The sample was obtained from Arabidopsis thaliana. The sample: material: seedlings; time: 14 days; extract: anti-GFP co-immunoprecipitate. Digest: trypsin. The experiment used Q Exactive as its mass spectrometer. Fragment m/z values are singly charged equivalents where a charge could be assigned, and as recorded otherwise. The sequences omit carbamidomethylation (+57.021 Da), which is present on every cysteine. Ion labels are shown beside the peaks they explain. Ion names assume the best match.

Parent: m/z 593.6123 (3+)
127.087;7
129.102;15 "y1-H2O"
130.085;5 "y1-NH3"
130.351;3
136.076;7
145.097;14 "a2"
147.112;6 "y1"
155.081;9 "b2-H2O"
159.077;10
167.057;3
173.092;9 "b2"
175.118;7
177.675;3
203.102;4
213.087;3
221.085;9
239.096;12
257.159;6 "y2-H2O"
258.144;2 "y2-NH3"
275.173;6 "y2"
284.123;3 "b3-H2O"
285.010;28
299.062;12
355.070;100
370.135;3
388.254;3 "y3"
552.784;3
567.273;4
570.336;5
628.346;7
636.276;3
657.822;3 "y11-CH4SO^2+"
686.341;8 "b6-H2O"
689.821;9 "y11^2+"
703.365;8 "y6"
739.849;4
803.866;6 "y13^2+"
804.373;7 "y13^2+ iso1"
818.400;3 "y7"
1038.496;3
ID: ATEVM[Oxidation]RQEDAEDLQK (confidence 0.99)
PTMs: oxidation on M5 | Formula: C71H119N21O30S | Calculated monoisotopic mass: 1777.8152 Da | Share of listed intensity explained: 34% | Bond coverage: 7 of 14 | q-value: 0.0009